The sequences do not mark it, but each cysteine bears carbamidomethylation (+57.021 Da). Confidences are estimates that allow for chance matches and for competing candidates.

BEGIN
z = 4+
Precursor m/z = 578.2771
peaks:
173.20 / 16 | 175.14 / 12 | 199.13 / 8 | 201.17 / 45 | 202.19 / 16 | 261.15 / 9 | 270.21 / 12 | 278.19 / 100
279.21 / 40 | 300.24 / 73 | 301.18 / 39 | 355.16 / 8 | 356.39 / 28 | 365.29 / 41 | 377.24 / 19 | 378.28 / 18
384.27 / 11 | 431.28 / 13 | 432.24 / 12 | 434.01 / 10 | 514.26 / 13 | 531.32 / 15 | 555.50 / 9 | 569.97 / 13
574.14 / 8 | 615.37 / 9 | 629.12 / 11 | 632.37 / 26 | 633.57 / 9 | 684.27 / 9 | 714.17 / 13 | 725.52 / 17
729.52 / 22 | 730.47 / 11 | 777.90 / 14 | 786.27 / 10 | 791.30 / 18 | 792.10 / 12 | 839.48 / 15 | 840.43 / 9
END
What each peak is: {"y1": 175.14, "y4": 531.32, "y5": 632.37, "y6": 729.52, "y6^2+": 365.29, "y9^2+": 555.50, "y10^2+": 629.12, "b2": 270.21, "b3": 384.27, "b7": 839.48, "b13^2+": 791.30, "y4-NH3": 514.26, "y5-NH3": 615.37, "p-H2O^4+": 574.14, "y5 isotope": 633.57, "y6 isotope": 730.47, "b7 isotope": 840.43}
Hits:
1) RINN[-17.0265]EDNSQFKDHPTLNER [0.45]
2) RIN[-17.0265]NEDNSQFKDHPTLNER [0.15]
3) RINNEDN[-17.0265]SQFKDHPTLNER [0.10]
4) RINNEDNSQ[-17.0265]FKDHPTLNER [0.05]
Neutral mass: 2309.079 Da

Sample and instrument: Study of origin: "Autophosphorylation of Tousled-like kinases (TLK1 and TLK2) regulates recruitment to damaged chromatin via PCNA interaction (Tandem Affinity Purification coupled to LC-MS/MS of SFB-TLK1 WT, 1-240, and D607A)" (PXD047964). The origin of the sample is Homo sapiens. The sample: strain: HEK293T; material: cells; treatment: tandem affinity purification with SFB-TLK1 bait; extract: streptavidin and S-protein affinity purified complexes. Enzyme: trypsin. Spectrometer: Orbitrap Fusion Lumos. Fragments were measured at unit resolution, so match them within 0.5 m/z.